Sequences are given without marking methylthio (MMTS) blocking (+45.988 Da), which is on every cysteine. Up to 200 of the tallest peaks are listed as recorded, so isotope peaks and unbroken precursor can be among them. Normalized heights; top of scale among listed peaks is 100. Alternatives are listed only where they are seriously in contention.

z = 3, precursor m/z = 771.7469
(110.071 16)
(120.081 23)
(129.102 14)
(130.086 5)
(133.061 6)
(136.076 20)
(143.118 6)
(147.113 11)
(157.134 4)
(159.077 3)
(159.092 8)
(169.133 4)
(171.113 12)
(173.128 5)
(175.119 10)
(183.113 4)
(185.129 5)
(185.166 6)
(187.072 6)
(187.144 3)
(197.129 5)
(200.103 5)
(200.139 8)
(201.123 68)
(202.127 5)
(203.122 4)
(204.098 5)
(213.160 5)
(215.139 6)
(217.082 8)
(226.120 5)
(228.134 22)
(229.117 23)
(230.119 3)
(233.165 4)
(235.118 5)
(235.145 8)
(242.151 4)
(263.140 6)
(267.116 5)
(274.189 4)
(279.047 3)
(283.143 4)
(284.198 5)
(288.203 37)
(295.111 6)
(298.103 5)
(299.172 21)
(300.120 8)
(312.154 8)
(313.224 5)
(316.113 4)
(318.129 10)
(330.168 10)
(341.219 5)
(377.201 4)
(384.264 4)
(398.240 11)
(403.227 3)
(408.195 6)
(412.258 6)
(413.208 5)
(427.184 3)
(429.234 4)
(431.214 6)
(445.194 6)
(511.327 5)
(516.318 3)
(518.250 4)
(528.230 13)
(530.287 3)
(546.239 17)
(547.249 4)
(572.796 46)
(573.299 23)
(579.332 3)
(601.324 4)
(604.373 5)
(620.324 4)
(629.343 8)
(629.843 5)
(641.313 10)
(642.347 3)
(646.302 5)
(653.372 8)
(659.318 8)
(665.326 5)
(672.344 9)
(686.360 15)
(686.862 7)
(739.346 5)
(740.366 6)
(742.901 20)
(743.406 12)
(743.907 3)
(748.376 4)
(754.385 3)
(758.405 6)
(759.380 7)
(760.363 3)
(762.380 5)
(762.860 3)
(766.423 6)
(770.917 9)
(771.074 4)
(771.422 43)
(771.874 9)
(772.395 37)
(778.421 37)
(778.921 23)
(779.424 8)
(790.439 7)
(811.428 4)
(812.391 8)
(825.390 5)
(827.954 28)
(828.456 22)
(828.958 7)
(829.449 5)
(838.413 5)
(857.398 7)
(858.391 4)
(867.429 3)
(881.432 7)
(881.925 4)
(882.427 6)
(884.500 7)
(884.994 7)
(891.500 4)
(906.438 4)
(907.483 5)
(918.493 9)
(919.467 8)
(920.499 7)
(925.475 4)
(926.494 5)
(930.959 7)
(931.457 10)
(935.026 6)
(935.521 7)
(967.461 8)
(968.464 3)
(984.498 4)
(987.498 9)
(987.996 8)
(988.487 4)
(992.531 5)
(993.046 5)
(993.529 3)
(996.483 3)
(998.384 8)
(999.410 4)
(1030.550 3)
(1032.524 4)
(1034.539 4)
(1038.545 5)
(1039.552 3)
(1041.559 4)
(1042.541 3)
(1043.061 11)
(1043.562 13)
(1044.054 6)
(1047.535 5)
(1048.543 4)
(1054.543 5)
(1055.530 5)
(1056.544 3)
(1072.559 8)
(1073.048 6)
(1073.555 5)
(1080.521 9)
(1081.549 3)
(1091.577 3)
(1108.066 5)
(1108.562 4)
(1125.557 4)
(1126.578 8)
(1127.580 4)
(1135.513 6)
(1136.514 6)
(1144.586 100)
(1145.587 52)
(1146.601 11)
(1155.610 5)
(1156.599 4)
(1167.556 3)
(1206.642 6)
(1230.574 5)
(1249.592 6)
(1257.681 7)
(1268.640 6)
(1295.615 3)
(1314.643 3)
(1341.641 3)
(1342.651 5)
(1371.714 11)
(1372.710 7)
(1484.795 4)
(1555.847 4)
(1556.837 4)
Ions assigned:
y1 175.119
y2 288.203
y3 403.227
y4 516.318
y5 653.372
y6 790.439
y8 918.493
y9 1047.535
y10 1144.586
y10^2+ 572.796
y11 1257.681
y11^2+ 629.343
y12 1371.714
y12^2+ 686.360
y13 1484.795
y13^2+ 742.901
y14 1555.847
y14^2+ 778.421
y15^2+ 827.954
y16^2+ 884.500
y17^2+ 935.026
y18^2+ 992.531
y19^2+ 1043.061
b2 229.117
b3 330.168
b4 445.194
b5 546.239
b6 659.318
b7 758.405
y10-18 1126.578
y17-17^2+ 926.494
y19-17^2+ 1034.539
b3-18 312.154
b4-18 427.184
b5-18 528.230
b6-18 641.313
b8-18 811.428
b10-18 1038.545
a2 201.123
a5 518.250
internal VA-28 143.118
internal AI-28 157.134
internal EG-28 159.077
internal VA 171.113
internal AI 185.129
internal LV-28 185.166
internal EG 187.072
internal IT-28 187.144
internal IT-18 197.129
internal IN-28 200.139
internal LV 213.160
internal IT 215.139
internal TD 217.082
internal IN 228.134
internal LVA 284.198
internal AIN 299.172
internal TDT-18 300.120
internal TDT 318.129
internal INI 341.219
internal VAIN 398.240
internal AINI 412.258
internal DTLV 429.234
internal ITDT 431.214
immonium H 110.071
a2 M+1 202.127
b2 M+1 230.119
y10^2+ M+1 573.299
y11^2+ M+1 629.843
y12^2+ M+1 686.862
y13^2+ M+1 743.406
y13^2+ M+2 743.907
y14^2+ M+1 778.921
y14^2+ M+2 779.424
y15^2+ M+1 828.456
y15^2+ M+2 828.958
y16^2+ M+1 884.994
y17^2+ M+1 935.521
b10-18 M+1 1039.552
y19^2+ M+1 1043.562
y9 M+1 1048.543
y10-18 M+1 1127.580
y10 M+1 1145.587
y12 M+1 1372.710
Proposed sequence: DITDTLVAINIPEGAHHLDLR (prob. 99%)
PTMs: none; Error: +2.8 ppm; Intensity explained: 58%; Protein: Lysosomal Pro-X carboxypeptidase (Prcp, D4AA31); Location: 437-457; Residues the ladder does not order: D1-I2, G14-A15
Further peaks fit a co-eluting peptide: AQDTAELFFEDVR (2+), giving b2 200.103, y2 274.189, y5 665.326, y6 812.391, y7 925.475, y9 1125.557, y11 1341.641

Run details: Sample origin: Rattus norvegicus. Sample conditions: strain: BXH6 recombinant inbred; material: liver; genotype: wild type. Digestion of the proteins employed trypsin. The mass spectrometer used was Orbitrap Exploris 480, with HCD as the fragmentation method.